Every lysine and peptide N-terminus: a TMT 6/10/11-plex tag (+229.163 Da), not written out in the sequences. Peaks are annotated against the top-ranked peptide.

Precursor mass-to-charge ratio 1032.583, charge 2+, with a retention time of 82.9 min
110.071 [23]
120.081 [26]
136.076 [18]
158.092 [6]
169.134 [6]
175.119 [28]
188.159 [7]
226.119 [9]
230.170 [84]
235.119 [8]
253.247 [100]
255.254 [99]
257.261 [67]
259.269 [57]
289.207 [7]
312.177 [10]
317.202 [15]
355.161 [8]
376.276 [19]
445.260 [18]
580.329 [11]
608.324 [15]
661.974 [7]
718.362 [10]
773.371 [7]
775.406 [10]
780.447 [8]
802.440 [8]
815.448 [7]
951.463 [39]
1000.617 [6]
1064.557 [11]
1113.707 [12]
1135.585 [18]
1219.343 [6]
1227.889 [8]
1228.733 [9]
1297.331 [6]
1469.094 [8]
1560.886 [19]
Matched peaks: 230.170 tag ion, 951.463 b6, 175.119 y1, 1135.585 b8, 136.076 imm. Y, 445.260 b2, 608.324 b3, 317.202 b1, 1113.707 y11, 580.329 a3, 1064.557 b7, 1228.733 y12, 289.207 a1, 158.092 y1-17, 1000.617 y10
First choice: SQYLDDIAILTGGTVIR
Confidence in the match: 99%
Lower-ranked matches: none close
Modified residues: only the fixed ones
Monoisotopic mass: 2063.1466 Da
Bond coverage: 8 of 16
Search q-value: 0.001
Precursor neutral mass: 2063.151 Da

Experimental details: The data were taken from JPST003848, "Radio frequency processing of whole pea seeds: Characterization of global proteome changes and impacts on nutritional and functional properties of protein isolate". Source organism: Lathyrus oleraceus subsp. oleraceus. Sample conditions: material: seed protein isolate. The digestion used trypsin. Tandem mass spectra were obtained on Q Exactive.